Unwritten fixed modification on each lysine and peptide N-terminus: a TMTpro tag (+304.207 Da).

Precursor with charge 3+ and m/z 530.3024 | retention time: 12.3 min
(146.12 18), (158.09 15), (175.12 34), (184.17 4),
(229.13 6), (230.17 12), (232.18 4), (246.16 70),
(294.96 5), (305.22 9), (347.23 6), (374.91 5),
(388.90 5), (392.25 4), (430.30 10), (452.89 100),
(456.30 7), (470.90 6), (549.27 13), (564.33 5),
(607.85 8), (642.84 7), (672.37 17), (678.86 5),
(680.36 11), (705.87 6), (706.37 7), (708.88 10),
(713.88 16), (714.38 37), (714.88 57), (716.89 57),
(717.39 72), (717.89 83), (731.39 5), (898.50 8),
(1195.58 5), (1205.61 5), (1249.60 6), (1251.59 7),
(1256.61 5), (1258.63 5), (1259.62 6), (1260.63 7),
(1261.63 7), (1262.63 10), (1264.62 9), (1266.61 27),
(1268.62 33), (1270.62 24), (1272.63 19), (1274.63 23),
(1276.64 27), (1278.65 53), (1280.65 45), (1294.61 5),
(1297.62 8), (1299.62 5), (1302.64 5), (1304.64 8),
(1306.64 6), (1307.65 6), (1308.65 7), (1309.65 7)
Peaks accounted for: y2 = 246.16, y1 = 175.12, b7++ = 672.37, y1-NH3 = 158.09, y5 = 549.27, tag ion = 305.22, b6++ = 607.85, b3++ = 456.30, y2-NH3 = 229.13, b5++ = 564.33, b1 = 392.25
Putative IDs:
  SSKESSEAR (0.99)
PTMs: only the fixed ones; Formula: C53[13C]14H115N15[15N]4O24; Precursor error: +8.8 ppm; Bonds covered: 7 of 8; From protein: Cytochrome b-c1 complex subunit Rieske, mitochondrial (Uqcrfs1, Q9CR68); Measured neutral mass: 1587.885 Da; Residues whose order the peaks leave open: S2-K3

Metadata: The origin of the sample is Mus musculus. Peptides were generated by digestion with trypsin. The peptide ions were fragmented by HCD; the mass spectrometer was Orbitrap Exploris 480.